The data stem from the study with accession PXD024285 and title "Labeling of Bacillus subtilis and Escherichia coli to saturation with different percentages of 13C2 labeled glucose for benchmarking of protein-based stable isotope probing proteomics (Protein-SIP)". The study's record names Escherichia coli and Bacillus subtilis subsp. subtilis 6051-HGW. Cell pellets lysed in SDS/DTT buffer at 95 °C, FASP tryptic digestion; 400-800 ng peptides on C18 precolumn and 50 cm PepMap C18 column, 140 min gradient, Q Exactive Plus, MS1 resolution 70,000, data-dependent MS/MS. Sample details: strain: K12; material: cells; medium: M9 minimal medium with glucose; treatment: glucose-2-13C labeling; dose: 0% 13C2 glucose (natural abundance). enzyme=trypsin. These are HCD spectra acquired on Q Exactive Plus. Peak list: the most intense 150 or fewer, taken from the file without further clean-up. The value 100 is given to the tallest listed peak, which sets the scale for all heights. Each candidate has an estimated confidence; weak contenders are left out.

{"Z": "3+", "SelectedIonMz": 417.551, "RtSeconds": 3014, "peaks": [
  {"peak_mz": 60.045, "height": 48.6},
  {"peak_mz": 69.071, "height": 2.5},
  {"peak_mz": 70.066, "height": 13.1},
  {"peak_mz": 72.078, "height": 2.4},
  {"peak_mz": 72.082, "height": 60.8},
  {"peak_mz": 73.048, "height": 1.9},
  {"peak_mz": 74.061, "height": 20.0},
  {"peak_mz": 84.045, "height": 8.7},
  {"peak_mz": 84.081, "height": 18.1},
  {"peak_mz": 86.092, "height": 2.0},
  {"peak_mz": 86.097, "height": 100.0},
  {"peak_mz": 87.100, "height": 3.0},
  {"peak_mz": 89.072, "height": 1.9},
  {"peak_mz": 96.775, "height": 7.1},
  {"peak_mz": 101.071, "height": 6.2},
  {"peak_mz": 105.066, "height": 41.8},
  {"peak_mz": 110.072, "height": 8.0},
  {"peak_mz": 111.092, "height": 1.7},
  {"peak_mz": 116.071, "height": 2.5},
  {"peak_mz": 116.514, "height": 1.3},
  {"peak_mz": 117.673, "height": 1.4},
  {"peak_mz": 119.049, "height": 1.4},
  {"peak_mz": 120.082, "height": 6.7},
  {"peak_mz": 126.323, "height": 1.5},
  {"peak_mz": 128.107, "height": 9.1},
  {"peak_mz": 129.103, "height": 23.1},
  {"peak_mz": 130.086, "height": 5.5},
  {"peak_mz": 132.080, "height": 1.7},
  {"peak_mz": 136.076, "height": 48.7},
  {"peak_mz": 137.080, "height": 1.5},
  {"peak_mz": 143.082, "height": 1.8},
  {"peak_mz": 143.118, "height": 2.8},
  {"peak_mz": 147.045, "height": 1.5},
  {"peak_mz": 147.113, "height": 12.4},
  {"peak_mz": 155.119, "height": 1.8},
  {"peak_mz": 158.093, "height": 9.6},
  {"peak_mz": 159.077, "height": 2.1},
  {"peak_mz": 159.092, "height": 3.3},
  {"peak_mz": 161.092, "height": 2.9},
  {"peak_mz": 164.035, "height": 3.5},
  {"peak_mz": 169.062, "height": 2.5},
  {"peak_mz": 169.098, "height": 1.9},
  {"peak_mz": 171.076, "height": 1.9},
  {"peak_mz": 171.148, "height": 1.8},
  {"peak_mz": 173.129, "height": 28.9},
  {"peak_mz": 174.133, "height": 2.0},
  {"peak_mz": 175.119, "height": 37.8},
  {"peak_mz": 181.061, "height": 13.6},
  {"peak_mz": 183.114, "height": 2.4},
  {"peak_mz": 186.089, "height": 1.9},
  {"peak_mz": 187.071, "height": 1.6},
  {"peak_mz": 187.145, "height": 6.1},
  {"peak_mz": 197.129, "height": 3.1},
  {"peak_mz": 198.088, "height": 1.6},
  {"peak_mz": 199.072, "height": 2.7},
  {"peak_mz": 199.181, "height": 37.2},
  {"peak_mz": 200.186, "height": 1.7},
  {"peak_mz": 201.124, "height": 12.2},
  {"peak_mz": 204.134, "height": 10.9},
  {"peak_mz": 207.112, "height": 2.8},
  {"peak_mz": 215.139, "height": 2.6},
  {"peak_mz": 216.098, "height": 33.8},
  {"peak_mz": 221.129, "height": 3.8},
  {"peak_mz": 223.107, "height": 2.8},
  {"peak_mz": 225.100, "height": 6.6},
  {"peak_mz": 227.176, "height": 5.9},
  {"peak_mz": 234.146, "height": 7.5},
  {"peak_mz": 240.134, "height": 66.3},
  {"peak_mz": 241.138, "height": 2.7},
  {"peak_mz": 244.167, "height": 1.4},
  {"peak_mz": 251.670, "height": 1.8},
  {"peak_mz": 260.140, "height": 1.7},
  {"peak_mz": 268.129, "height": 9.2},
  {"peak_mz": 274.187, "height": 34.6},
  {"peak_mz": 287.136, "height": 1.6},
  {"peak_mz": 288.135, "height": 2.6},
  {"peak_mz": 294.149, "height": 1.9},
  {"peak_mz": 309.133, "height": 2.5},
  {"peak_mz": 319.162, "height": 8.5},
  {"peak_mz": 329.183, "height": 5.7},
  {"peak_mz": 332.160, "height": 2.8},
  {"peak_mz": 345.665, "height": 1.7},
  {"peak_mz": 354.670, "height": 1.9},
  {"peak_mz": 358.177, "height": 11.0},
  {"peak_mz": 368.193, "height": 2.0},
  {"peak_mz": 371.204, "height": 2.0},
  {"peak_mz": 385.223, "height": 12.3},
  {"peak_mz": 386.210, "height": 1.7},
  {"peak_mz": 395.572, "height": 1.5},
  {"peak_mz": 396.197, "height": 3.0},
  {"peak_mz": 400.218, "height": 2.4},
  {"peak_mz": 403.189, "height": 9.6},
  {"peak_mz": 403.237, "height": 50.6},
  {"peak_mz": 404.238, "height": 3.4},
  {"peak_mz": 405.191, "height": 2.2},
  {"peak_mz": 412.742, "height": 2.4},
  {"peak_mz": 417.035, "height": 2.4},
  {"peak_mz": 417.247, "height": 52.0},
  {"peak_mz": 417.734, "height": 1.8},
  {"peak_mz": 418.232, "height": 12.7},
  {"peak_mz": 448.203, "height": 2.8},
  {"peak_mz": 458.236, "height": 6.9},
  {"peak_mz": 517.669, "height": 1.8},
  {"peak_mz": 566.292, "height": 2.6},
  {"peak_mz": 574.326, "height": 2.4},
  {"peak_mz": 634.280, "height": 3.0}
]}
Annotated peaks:
y1 147.11
y1(2+) 74.06
y2 234.15
y3 371.20
y4 458.24
y6(2+) 354.67
y7(2+) 405.19
b2 216.10
b3 329.18
y1-H2O 129.10
y1-NH3 130.09
y6-H2O(2+) 345.67
b2-H2O 198.09
b2-NH3 199.07
a1 60.05
imm(Q-NH3) 84.05
imm(K-NH3) 84.08
imm(L/I) 86.10
imm(Q) 101.07
imm(H) 110.07
imm(Y) 136.08
imm(L/I) iso1 87.10
imm(Y) iso1 137.08
Best hit: SQLITSYSHSK
Assignment confidence: very high, 99%
Formula: C54H87N15O19; Monoisotopic mass: 1249.6303 Da; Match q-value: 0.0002; From protein: Vitamin B12 transporter BtuB (btuB, Q8X714); Location: 283-293; Taxon: Escherichia coli; Residues whose order the peaks leave open: S1-Q2, S6-Y7